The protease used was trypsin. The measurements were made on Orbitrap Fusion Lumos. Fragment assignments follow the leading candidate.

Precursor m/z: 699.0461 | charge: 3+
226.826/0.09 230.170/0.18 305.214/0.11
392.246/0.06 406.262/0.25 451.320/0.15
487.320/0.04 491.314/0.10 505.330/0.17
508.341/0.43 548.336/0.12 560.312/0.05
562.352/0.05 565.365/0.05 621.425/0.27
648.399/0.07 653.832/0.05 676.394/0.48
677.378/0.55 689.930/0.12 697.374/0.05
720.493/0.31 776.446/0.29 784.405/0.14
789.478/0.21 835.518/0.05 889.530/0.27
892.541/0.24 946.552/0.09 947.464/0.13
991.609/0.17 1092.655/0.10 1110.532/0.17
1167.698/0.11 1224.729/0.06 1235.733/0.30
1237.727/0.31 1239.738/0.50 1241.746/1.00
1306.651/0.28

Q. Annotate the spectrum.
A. 676.394 = b4 | 1306.651 = y11 | 789.478 = b5 | 1110.532 = y9 | 784.405 = y7 | 947.464 = y8 | 548.336 = b3 | 305.214 = whole tag | 491.314 = b2 | 648.399 = a4 | 392.246 = b1 | 697.374 = y6 | 560.312 = y5 | 653.832 = y11²⁺

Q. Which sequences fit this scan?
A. [TMTpro]-SVGQIPVYYSHLNTGR
How sure: 99%

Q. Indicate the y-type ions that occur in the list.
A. y5, y6, y7, y8, y9 and y11.

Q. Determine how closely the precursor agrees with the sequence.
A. From the calculated m/z, 699.0467, an error of -0.9 ppm follows.

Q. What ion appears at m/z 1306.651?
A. Peak m/z 1306.651 -> y11: the last 11 residues (PVYYSHLNTGR), charge 1+.

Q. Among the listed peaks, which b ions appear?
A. b1, b2, b3, b4 and b5.